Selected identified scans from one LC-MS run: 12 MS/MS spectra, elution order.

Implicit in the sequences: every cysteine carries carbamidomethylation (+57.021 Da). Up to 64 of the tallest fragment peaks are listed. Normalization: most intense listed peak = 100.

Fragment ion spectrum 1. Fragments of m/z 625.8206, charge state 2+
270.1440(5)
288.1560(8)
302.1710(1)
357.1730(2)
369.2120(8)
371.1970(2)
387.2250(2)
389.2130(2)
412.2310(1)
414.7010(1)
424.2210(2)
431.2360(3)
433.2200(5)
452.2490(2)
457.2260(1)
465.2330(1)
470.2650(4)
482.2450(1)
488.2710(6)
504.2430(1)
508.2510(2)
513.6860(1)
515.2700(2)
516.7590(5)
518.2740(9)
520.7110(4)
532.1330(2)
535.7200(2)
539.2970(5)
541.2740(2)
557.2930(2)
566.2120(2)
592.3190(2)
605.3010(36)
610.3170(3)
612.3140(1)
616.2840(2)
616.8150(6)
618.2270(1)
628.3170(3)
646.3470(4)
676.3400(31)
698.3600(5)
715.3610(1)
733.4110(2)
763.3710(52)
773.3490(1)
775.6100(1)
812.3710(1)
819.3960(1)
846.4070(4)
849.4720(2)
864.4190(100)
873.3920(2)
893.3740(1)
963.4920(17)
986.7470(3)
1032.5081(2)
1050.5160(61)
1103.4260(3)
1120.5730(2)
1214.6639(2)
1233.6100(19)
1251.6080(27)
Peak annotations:
431.2360	y3
518.2740	y4
605.3010	y5
676.3400	y6
763.3710	y7
864.4190	y8
963.4920	y9
482.2450	y9++
1050.5160	y10
288.1560	b3
387.2250	b4
488.2710	b5
646.3470	b7
846.4070	y8-H2O
1032.5081	y10-H2O
516.7590	y10-H2O++
270.1440	b3-H2O
369.2120	b4-H2O
470.2650	b5-H2O
557.2930	b6-H2O
715.3610	b8-H2O
616.8150	prec-H2O++
Suggested sequence: SISVTSASSQQR
Probability correct: 0.99
Could also be: none close

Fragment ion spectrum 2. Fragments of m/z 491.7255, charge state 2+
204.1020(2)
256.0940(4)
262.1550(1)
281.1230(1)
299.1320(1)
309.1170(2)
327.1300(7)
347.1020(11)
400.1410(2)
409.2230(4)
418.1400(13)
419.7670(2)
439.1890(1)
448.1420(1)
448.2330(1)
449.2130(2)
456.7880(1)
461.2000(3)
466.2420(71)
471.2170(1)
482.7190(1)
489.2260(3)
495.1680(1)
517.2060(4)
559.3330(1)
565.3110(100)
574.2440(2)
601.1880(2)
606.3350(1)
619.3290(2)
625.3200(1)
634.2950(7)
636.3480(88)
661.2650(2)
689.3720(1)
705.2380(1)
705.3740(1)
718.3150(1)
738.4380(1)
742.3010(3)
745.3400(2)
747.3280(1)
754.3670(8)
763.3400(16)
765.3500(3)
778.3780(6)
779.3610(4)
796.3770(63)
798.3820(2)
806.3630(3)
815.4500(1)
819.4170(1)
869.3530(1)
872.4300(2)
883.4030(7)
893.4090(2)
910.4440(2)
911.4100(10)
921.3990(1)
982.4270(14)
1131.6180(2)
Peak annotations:
409.2230	y3
466.2420	y4
565.3110	y5
636.3480	y6
796.3770	y7
911.4100	y8
347.1020	b3
418.1400	b4
517.2060	b5
661.2650	b7
448.2330	y4-H2O
449.2130	y4-NH3
619.3290	y6-NH3
778.3780	y7-H2O
779.3610	y7-NH3
893.4090	y8-H2O
482.7190	prec-H2O++
Suggested sequence: ADCAVGSFR
Probability correct: 0.99
Could also be: none close

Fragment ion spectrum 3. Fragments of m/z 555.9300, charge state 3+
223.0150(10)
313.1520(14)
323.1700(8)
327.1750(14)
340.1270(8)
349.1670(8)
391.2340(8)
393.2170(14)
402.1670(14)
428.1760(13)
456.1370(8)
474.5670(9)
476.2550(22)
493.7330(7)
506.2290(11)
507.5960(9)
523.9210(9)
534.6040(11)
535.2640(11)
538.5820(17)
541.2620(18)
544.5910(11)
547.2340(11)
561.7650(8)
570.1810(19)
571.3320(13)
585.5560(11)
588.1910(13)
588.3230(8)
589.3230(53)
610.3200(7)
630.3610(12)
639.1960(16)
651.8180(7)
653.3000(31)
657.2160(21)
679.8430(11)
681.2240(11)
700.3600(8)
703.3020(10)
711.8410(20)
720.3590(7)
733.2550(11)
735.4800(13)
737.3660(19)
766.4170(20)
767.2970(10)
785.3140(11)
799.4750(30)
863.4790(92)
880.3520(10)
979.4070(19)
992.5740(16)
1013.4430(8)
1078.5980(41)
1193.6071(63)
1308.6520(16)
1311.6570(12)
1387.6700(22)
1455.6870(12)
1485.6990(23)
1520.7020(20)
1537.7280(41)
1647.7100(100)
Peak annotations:
393.2170	y3
327.1750	y5++
766.4170	y6
863.4790	y7
1078.5980	y9
1193.6071	y10
1308.6520	y11
711.8410	y12++
1537.7280	y13
588.1910	b5
402.1670	b7++
1013.4430	b9
476.2550	y4-CH4SO
799.4750	y7-CH4SO
588.3230	y10-H2O++
1520.7020	y13-NH3
340.1270	b3-H2O
456.1370	b4-NH3
570.1810	b5-H2O
657.2160	b6-H2O
785.3140	b7-H2O
1455.6870	b13-CH4SO
Suggested sequence: QDNDDSKPLLM[Oxidation]VM[Oxidation]K
Probability correct: 0.99
Could also be: none close

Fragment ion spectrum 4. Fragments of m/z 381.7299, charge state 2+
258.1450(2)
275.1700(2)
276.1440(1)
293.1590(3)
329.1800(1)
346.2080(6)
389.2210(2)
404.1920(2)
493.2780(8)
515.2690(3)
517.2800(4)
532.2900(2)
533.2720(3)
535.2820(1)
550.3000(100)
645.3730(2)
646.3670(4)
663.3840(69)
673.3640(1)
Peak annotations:
275.1700	y2
346.2080	y3
493.2780	y4
550.3000	y5
663.3840	y6
258.1450	y2-NH3
329.1800	y3-NH3
533.2720	y5-NH3
389.2210	int(LGFA)
404.1920	int(GFAQ)
Suggested sequence: VLGFAQK
Probability correct: 0.99
Could also be: none close

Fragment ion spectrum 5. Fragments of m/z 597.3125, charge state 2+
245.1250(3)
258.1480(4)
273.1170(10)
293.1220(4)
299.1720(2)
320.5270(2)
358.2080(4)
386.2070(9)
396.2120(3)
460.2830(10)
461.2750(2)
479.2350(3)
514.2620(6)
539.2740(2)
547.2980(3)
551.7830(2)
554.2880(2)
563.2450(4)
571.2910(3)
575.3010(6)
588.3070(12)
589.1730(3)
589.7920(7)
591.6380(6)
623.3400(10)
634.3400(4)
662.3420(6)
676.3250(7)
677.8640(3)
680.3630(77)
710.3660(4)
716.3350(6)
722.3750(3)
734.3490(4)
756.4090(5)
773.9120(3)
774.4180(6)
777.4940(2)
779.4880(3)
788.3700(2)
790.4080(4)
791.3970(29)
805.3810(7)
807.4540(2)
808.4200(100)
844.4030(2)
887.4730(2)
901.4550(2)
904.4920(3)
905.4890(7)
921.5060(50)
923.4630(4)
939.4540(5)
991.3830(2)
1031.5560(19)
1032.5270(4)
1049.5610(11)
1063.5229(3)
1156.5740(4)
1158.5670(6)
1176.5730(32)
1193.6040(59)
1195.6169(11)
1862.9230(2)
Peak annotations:
460.2830	y4
623.3400	y5
680.3630	y6
808.4200	y7
921.5060	y8
1049.5610	y9
273.1170	b3
386.2070	b4
514.2620	b5
571.2910	b6
734.3490	b7
805.3810	b8
258.1480	y2-H2O
662.3420	y6-H2O
790.4080	y7-H2O
791.3970	y7-NH3
904.4920	y8-NH3
1031.5560	y9-H2O
1032.5270	y9-NH3
716.3350	b7-H2O
788.3700	b8-NH3
901.4550	b9-NH3
245.1250	a3
358.2080	a4
588.3070	prec-H2O++
299.1720	int(GQI)
Suggested sequence: SGQIQGYALEK
Probability correct: 0.99
Could also be: none close

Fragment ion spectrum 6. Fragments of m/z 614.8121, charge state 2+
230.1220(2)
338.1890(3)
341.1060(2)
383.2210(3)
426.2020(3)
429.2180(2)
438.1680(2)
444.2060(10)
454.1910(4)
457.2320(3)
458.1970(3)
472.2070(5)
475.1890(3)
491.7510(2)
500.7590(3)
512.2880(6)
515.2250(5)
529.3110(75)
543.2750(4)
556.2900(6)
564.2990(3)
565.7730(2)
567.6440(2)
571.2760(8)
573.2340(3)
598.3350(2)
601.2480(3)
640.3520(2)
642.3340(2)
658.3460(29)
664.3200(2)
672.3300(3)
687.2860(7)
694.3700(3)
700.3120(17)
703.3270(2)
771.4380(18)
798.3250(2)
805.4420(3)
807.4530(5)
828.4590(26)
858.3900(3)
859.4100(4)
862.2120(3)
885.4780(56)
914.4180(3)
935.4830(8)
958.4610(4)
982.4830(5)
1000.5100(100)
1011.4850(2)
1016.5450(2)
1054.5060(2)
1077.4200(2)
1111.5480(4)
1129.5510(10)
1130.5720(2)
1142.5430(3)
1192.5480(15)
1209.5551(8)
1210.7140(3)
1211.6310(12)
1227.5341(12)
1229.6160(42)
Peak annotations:
529.3110	y5
658.3460	y6
771.4380	y7
828.4590	y8
885.4780	y9
1000.5100	y10
500.7590	y10++
1129.5510	y11
571.2760	b6
700.3120	b7
1054.5060	b11
512.2880	y5-NH3
640.3520	y6-H2O
491.7510	y10-H2O++
1111.5480	y11-H2O
543.2750	a6
Suggested sequence: VEDGGLEPGLSR
Probability correct: 0.99
Could also be: none close

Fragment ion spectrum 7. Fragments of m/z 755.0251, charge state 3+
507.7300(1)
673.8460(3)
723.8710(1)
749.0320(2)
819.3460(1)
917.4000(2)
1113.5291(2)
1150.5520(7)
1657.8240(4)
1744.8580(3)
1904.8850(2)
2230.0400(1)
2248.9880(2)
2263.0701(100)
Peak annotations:
1150.5520	y10
673.8460	y12++
1657.8240	y15
1744.8580	y16
1904.8850	y17
917.4000	b9
1113.5291	b11
749.0320	prec-H2O+++
2263.0701	prec
Suggested sequence: LGSTCSPDVPVPSDNYVGDKR
Probability correct: 0.90
Could also be: none close

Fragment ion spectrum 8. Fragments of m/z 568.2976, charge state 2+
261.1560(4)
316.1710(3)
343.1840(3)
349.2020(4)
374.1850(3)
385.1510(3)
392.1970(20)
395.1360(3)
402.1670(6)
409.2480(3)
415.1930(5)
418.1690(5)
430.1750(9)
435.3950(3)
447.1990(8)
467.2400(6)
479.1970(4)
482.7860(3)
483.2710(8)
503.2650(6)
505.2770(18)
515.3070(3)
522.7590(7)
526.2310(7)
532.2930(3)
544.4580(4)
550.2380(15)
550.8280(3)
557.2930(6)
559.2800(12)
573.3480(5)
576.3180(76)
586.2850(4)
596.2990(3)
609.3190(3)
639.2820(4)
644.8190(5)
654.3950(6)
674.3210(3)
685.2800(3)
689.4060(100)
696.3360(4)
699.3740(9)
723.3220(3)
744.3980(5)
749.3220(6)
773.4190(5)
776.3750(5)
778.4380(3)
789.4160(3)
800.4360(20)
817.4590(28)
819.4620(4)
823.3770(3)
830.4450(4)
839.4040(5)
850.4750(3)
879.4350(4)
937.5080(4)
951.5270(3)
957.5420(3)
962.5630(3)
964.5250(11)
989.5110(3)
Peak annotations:
261.1560	y2
392.1970	y3
505.2770	y4
576.3180	y5
689.4060	y6
817.4590	y7
964.5250	y8
447.1990	b4
744.3980	b7
374.1850	y3-H2O
800.4360	y7-NH3
430.1750	b4-NH3
316.1710	int(ALM)
503.2650	int(NFQI)
Suggested sequence: GNFQIALMNK
Probability correct: 0.99
Could also be: none close

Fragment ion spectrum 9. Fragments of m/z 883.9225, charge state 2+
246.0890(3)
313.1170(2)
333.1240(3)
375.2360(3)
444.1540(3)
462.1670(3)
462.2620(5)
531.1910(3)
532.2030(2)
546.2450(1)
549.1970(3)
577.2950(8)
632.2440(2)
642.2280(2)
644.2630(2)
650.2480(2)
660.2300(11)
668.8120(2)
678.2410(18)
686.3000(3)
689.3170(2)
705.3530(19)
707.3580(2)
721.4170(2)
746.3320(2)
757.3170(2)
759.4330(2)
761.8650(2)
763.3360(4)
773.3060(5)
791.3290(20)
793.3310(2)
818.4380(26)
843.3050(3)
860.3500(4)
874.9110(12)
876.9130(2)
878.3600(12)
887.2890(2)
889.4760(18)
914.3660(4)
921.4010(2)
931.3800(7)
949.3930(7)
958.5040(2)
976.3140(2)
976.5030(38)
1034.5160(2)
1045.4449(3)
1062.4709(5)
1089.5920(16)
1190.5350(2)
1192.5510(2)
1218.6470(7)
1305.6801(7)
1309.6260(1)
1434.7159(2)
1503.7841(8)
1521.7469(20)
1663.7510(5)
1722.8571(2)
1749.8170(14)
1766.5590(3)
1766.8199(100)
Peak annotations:
375.2360	y3
462.2620	y4
577.2950	y5
705.3530	y6
818.4380	y7
889.4760	y8
976.5030	y9
1089.5920	y10
1218.6470	y11
1305.6801	y12
1434.7159	y13
1521.7469	y14
246.0890	b2
333.1240	b3
462.1670	b4
549.1970	b5
678.2410	b6
791.3290	b7
878.3600	b8
949.3930	b9
1062.4709	b10
1190.5350	b11
958.5040	y9-H2O
444.1540	b4-H2O
531.1910	b5-H2O
660.2300	b6-H2O
773.3060	b7-H2O
860.3500	b8-H2O
931.3800	b9-H2O
1045.4449	b10-NH3
650.2480	a6
763.3360	a7
921.4010	a9
874.9110	prec-H2O++
1766.8199	prec
Suggested sequence: NMSESELSALQDSSIR
Probability correct: 0.99
Could also be: none close

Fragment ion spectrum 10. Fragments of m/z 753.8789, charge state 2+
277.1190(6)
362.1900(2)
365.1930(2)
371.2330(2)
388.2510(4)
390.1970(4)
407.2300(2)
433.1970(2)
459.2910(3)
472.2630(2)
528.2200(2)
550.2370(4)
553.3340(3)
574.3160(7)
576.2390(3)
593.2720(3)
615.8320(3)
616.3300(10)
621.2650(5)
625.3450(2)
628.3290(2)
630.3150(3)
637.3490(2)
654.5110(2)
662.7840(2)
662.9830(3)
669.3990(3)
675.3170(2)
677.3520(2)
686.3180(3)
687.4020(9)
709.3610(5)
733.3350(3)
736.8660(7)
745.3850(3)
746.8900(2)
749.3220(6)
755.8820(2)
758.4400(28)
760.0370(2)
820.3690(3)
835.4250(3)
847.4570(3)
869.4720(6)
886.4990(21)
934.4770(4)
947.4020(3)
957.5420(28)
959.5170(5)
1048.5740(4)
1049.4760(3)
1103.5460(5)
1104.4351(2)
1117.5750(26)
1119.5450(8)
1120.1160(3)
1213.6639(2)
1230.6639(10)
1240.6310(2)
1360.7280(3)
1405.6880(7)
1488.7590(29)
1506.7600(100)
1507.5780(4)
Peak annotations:
388.2510	y3
459.2910	y4
574.3160	y5
687.4020	y6
758.4400	y7
886.4990	y8
957.5420	y9
1117.5750	y10
1230.6639	y11
615.8320	y11++
277.1190	b2
390.1970	b3
550.2370	b4
621.2650	b5
749.3220	b6
820.3690	b7
371.2330	y3-NH3
669.3990	y6-H2O
869.4720	y8-NH3
593.2720	a5
745.3850	prec-NH3++
1506.7600	prec
Suggested sequence: FELCAQALDAQLK
Probability correct: 0.99
Could also be: none close

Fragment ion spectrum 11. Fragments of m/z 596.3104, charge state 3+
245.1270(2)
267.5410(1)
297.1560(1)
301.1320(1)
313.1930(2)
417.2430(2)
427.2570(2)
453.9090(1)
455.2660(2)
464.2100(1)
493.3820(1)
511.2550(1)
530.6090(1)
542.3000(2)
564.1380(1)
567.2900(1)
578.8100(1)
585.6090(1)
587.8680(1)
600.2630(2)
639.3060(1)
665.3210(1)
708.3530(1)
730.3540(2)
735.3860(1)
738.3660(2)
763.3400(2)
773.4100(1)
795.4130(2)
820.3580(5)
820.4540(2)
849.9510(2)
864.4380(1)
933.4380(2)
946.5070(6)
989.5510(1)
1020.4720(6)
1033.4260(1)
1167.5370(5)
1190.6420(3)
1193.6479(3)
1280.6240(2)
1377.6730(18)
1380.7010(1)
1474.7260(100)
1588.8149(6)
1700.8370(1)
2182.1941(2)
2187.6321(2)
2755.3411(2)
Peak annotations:
600.2630	y4
763.3400	y5
820.3580	y6
933.4380	y7
1020.4720	y8
1167.5370	y9
1280.6240	y10
1377.6730	y11
1474.7260	y12
313.1930	b3
301.1320	int(YH)
455.2660	int(PPLF)
542.3000	int(PPLFS)
Suggested sequence: AQLPPLFSLGYHQCR
Probability correct: 0.99
Could also be: none close

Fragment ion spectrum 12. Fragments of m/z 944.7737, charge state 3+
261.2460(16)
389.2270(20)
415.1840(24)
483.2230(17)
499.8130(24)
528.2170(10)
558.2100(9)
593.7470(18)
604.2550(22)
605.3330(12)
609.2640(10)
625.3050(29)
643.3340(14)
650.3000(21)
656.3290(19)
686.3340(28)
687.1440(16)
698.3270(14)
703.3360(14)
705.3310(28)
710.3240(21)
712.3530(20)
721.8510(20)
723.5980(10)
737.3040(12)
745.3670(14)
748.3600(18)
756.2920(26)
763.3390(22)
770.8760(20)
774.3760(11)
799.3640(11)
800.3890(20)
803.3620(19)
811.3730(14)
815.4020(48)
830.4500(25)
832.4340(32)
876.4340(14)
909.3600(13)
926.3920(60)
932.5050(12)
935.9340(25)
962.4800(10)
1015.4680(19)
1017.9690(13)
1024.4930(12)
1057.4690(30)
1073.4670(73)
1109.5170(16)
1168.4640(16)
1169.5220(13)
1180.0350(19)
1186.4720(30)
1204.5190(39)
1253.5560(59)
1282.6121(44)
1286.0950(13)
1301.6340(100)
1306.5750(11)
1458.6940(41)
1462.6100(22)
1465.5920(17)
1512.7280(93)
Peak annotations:
609.2640	y5
710.3240	y6
811.3730	y7
926.3920	y8
1073.4670	y9
1204.5190	y10
483.2230	b4
698.3270	b7
799.3640	b8
1024.4930	b10
1458.6940	b14
909.3600	y8-NH3
528.2170	y9-H2O++
1186.4720	y10-H2O
593.7470	y10-H2O++
1169.5220	b11-H2O
1282.6121	b12-H2O
1512.7280	b15-NH3
Suggested sequence: VYYGGSATPQYLASAVMFDTTTNSCK
Probability correct: 0.90
Could also be: none close

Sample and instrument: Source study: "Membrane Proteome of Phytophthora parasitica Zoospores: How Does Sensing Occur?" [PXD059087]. The biological material was derived from Phytophthora nicotianae. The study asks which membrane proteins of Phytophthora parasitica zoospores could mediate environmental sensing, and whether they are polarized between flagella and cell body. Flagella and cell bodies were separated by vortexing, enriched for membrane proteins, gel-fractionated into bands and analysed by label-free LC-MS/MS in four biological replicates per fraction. Conditions of this sample: material: zoospore cell body membrane fraction; time: zoospore stage; medium: V8 liquid medium, then 2% water agar for 7 days, zoospores released in water; extract: membrane-enriched (Mem-PER), SDS-PAGE gel band in-gel tryptic digest. enzyme=trypsin. Tandem mass spectra were obtained on timsTOF Pro.